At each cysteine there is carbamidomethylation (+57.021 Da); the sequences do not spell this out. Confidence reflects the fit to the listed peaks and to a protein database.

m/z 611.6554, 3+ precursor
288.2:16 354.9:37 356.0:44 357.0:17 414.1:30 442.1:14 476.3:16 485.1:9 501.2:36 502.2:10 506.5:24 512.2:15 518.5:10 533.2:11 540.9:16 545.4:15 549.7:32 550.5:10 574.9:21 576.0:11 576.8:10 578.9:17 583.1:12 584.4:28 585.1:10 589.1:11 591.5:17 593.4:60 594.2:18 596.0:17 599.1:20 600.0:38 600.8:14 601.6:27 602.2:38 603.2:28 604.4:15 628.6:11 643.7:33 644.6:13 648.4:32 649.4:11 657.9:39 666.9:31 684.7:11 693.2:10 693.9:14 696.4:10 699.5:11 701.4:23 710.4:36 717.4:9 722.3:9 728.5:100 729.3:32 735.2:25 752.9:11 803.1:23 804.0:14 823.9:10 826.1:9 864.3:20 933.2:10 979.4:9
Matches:
1) GERVDVLTVESFSPAAR (confidence 0.99)
Modified residues: none | Chemical formula: C79H129N23O27 | Mass error: +0.8 ppm | Share of listed intensity explained: 37% | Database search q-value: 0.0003 | Precursor neutral mass: 1831.944 Da | Order taken from the database: G1-E2, R3-V4, D5-L7, T8-V9, P14-R17
Fragment matches: 593.4 = b11(2+) | 657.9 = b12-H2O(2+) | 710.4 = b13(2+) | 501.2 = y5 | 549.7 = b10(2+) | 648.4 = y6 | 666.9 = b12(2+) | 414.1 = y4 | 584.4 = b11-H2O(2+) | 735.2 = y7 | 701.4 = b13-H2O(2+) | 864.3 = y8 | 476.3 = b9-H2O(2+) | 540.9 = b10-H2O(2+) | 442.1 = b4 | 533.2 = y10(2+) | 649.4 = y6 isotope | 502.2 = y5 isotope | 696.4 = y13(2+) | 823.9 = y15(2+) | 485.1 = b9(2+)

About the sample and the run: Digestion: trypsin. For these spectra the fragmentation method was CID. Expect fragment mass errors of up to 0.5 m/z.